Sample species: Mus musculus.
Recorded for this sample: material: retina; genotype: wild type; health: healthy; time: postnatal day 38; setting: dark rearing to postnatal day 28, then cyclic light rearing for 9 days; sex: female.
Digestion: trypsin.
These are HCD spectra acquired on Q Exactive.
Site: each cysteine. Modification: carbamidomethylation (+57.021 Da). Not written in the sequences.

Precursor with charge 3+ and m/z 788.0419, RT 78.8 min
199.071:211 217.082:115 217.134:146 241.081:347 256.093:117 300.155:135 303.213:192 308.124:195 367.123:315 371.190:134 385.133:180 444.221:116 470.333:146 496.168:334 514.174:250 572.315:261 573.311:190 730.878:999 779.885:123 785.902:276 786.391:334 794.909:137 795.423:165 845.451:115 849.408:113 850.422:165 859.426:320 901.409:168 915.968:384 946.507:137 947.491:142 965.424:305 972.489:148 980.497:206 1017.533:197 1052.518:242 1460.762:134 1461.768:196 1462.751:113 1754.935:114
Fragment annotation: SE-H2O internal at 199.07, SE internal at 217.08, b2-H2O at 241.08, y2 at 303.21, LEQ internal at 371.19, b4-H2O at 385.13, QPFA internal at 444.22, b5-H2O at 514.17, y5 at 572.32, y14 2+ at 730.88, y15-H2O 2+ at 785.90, y15-NH3 2+ at 786.39, y15 2+ at 794.91, y8 at 845.45, y16-H2O 2+ at 850.42, y16 2+ at 859.43, y17 2+ at 915.97, y9 at 946.51, y18 2+ at 980.50, y10 at 1017.53, y20 2+ at 1052.52, y14 at 1460.76, y14 isotope at 1461.77
Top candidate: EEGSELEQPFAQATSSVGPDRK, probability 0.99
Precursor mass error: -1.9 ppm
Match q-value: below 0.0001
Measured neutral mass: 2361.104 Da
Order taken from the database: G3-S4, P9-Q12, S15-V17, G18-D20, R21-K22